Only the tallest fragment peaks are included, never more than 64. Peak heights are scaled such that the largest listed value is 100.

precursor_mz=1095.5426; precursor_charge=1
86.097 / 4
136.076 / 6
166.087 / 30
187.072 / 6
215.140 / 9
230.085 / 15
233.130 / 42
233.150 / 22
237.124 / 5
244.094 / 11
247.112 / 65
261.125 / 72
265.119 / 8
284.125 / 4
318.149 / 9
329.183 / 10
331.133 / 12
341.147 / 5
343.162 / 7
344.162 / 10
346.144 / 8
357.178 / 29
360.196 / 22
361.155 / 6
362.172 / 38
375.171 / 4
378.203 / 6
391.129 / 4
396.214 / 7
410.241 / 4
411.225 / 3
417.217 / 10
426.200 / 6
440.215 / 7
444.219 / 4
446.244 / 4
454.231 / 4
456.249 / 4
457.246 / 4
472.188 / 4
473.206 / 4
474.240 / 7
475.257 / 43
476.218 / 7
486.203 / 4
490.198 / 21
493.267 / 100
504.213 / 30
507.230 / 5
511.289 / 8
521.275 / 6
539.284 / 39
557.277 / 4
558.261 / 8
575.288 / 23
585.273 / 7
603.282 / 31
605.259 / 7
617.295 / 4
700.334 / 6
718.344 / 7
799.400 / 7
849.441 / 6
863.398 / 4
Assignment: VM[Oxidation]IGGEPYTL (confidence 99%)
Modified residues: oxidation on M2 | Elemental formula: C49H78N10O16S | Intensity explained: 60% | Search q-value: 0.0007 | Taxon: Homo sapiens | Precursor neutral mass: 1094.535 Da | Order not fixed by the main ion series: V1-M2, T9-L10
Fragment ions: immonium L/I 86.097, immonium Y 136.076, y2-H2O 215.140, y2 233.150, internal GGE 244.094, b2 247.112, internal GEP 284.125, internal M[Oxidation]IG 318.149, internal GGEP 341.147, internal PYT-H2O 344.162, internal IGGE 357.178, b3 360.196, internal PYT 362.172, internal M[Oxidation]IGG 375.171, y3-H2O 378.203, y3 396.214, b5-CH4SO 410.241, b4 417.217, a5 446.244, b5 474.240, y4-H2O 475.257, y4 493.267, b6-CH4SO 539.284, a6 575.288, b6-H2O 585.273, b6 603.282, b7 700.334, y7-H2O 718.344, b8-CH4SO 799.400, y8 849.441, b8 863.398

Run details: The sample originates from Homo sapiens. Recorded for this sample: strain: HAP1; material: cultured cells; extract: HLA class I immunopeptides (W6/32 immunoprecipitation). No protease was used to prepare these peptides. Acquired on Q Exactive HF with HCD.